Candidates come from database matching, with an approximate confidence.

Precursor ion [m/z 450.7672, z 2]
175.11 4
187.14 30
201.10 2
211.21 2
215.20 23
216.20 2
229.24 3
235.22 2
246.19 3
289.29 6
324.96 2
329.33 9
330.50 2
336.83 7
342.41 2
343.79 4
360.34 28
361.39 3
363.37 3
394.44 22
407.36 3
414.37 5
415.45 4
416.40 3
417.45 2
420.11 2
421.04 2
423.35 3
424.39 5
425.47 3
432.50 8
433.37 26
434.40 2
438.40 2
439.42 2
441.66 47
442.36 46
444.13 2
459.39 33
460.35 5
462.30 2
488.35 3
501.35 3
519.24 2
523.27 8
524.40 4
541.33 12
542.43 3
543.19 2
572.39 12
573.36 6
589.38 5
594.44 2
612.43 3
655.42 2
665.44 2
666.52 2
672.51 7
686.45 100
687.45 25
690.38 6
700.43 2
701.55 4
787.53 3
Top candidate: TINLVANR
Match probability: 0.99
Modifications: none
Formula: C38H69N13O12
Monoisotopic mass: 899.5189 Da
Precursor mass error: +1.1 ppm
Intensity explained: 60%
Measured neutral mass: 899.520 Da
Ion assignments: 175.11 (y1); 187.14 (a2); 215.20 (b2); 289.29 (y2); 329.33 (b3); 360.34 (y3); 361.39 (y3 isotope); 414.37 (a4); 424.39 (b4-H2O); 441.66 (prec-H2O 2+); 459.39 (y4); 460.35 (y4 isotope); 541.33 (b5); 542.43 (b5 isotope); 572.39 (y5); 594.44 (b6-H2O); 612.43 (b6); 686.45 (y6); 687.45 (y6 isotope)

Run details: The study covers Bathymodiolus thermophilus and Bathymodiolus azoricus. The proteins underwent trypsin digestion. MS2 resolution: low (0.5 m/z tolerance).